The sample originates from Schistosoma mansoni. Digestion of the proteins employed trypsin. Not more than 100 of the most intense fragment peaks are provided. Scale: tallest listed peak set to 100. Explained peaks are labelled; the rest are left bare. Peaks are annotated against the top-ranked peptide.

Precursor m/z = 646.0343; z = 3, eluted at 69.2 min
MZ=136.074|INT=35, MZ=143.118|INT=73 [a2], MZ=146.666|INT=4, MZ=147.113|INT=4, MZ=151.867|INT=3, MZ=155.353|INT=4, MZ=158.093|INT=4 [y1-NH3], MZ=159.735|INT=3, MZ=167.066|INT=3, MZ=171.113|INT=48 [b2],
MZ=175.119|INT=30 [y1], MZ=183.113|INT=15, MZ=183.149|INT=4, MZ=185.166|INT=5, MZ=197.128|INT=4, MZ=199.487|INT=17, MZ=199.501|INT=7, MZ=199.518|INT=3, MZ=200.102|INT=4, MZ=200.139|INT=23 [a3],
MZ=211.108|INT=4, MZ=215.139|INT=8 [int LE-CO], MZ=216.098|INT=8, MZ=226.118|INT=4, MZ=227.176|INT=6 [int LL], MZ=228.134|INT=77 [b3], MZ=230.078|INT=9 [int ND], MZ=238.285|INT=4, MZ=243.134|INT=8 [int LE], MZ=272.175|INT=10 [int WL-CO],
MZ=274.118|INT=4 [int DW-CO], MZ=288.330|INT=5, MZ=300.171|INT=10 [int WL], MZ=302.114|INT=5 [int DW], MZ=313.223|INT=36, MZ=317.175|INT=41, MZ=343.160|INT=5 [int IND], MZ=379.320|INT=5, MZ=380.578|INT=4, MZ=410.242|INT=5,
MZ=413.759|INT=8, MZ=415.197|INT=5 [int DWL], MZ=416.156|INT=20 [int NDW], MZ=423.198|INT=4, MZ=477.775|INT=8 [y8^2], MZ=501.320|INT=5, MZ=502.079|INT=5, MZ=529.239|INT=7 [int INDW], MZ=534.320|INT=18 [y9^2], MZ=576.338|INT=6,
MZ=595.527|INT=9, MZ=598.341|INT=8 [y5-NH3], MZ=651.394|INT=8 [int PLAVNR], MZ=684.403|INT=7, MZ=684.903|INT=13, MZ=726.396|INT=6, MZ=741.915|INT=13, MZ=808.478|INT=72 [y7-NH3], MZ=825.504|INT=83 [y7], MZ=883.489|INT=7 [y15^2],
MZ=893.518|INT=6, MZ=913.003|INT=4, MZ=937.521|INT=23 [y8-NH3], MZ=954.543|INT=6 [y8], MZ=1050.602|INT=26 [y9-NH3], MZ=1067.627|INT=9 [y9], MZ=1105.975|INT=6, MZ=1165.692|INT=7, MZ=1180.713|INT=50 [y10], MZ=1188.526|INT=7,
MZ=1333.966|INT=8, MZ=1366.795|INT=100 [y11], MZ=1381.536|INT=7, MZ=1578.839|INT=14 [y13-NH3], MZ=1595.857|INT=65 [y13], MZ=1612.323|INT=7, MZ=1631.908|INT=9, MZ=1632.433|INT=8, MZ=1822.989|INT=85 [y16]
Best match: LGGINDWLLEPLAVNRR (confidence 0.90)
PTMs: none
Calculated monoisotopic mass: 1935.0690 Da
Mass error: +6.2 ppm
Share of listed intensity explained: 71%
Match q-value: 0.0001
Measured neutral mass: 1935.081 Da